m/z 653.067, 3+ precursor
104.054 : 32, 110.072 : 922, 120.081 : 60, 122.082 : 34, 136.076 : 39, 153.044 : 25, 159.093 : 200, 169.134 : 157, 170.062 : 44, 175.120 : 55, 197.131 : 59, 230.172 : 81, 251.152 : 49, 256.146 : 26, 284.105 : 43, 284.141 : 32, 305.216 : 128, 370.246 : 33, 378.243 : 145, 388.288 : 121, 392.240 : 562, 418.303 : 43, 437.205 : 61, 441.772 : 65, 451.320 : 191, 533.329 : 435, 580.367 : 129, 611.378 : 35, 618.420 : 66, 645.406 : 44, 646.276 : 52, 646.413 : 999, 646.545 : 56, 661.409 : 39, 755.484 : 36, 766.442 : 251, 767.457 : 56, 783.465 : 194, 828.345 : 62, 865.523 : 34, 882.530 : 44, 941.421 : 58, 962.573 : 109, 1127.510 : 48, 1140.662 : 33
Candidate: [TMTpro]-LDLHVIPVWEK[TMTpro]
Posterior probability: 0.99
Competing matches: -
PTMs: a TMTpro tag on the N-terminus and a TMTpro tag on K11
Calculated monoisotopic mass: 1956.1694 Da
Matched intensity: 77%
Bond coverage: 10 of 10
Peak identities:
451.320: y1 +K[TMTpro]
580.367: y2 +E
766.442: y3 +W
865.523: y4 +V
962.573: y5 +P
418.303: b1 +[TMTpro]-L
533.329: b2 +D
646.413: b3 +L
783.465: b4 +H
392.240: b4++
882.530: b5 +V
441.772: b5++
618.420: a3
169.134: PV-CO internal
197.131: PV internal
251.152: LH internal
110.072: imm(H)
159.093: imm(W)
305.216: intact tag

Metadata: Sample from Mus musculus. Conditions of this sample: material: medial prefrontal cortex. Digestion protease: trypsin. MS/MS acquired on Orbitrap Fusion Lumos.